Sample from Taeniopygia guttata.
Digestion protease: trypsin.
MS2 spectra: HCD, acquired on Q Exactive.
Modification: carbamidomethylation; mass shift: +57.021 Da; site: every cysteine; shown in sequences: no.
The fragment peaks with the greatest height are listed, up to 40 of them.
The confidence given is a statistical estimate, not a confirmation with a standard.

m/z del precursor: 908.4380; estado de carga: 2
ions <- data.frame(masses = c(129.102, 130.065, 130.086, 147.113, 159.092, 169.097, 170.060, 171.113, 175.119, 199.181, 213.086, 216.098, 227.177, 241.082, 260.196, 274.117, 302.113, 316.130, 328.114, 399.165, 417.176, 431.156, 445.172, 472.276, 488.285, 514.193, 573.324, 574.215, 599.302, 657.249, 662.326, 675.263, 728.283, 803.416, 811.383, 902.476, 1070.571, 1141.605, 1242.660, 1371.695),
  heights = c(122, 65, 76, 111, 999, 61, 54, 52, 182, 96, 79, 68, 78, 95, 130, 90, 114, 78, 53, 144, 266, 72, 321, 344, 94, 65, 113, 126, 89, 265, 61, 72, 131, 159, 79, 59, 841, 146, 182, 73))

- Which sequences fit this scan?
  [+42.0106]-TDWETAPAVTETPDIK
Probability: 0.99
Other contenders: nothing close

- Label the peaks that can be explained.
  147.113,y1
260.196,y2
472.276,y4
573.324,y5
803.416,y7
902.476,y8
1070.571,y10
1141.605,y11
1242.660,y12
1371.695,y13
445.172,b3
574.215,b4
675.263,b5
129.102,y1-H2O
130.086,y1-NH3
241.082,b2-H2O
657.249,b5-H2O
728.283,b6-H2O
417.176,a3
169.097,int AP
171.113,int AV
213.086,int PD
274.117,int DW-CO
302.113,int DW
316.130,int WE
431.156,int DWE
599.302,int PAVTET
159.092,imm(W)

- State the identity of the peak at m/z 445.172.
  What appears at m/z 445.172 is b3, namely the first 3 residues (TDW), charge 1+.